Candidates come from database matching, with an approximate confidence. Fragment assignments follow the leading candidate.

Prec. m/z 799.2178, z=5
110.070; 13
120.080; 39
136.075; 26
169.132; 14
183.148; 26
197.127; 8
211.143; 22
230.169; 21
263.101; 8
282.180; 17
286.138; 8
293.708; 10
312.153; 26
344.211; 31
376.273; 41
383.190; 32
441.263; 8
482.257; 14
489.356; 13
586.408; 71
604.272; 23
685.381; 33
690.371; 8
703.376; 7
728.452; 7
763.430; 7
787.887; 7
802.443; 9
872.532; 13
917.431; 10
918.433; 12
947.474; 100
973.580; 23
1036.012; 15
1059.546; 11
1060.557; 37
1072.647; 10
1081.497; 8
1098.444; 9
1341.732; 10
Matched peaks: {"376.273": "y1", "489.356": "y2", "586.408": "y3", "293.708": "y3²⁺", "872.532": "y6", "973.580": "y7", "1072.647": "y8", "1036.012": "y17²⁺", "344.211": "b1", "441.263": "b2", "685.381": "b4", "947.474": "b6", "1060.557": "b7", "1341.732": "b10", "169.132": "int(PV-CO)", "183.148": "int(IP-CO)", "197.127": "int(PV)", "211.143": "int(IP)", "263.101": "int(FD)", "282.180": "int(PLA)", "286.138": "int(VDA)", "312.153": "int(PVD)", "383.190": "int(APVD)", "482.257": "int(PVDAV)", "604.272": "int(PPFFD)", "110.070": "H immonium", "120.080": "F immonium", "230.169": "tag ion"}
Plausible peptides: {"[TMT6plex]-NPPFFDIPLAPVDAVVGESADLEC[Carbamidomethyl]HVTGTQPIK[TMT6plex]": 0.90}
Error: -7.0 ppm | Share of listed intensity explained: 85% | Backbone bonds with an ion: 13 of 32 | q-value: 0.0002 | Observed mass: 3991.053 Da | Order taken from the database: P3-F4, F5-D6, P8-A10, P11-V16, G17-H25, G28-Q30

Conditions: They suggest casein labelled with tandem mass tags (TMT) and measured in four runs, possibly as a method or standard test. Digestion of the proteins employed trypsin. Fragment ions were generated by HCD.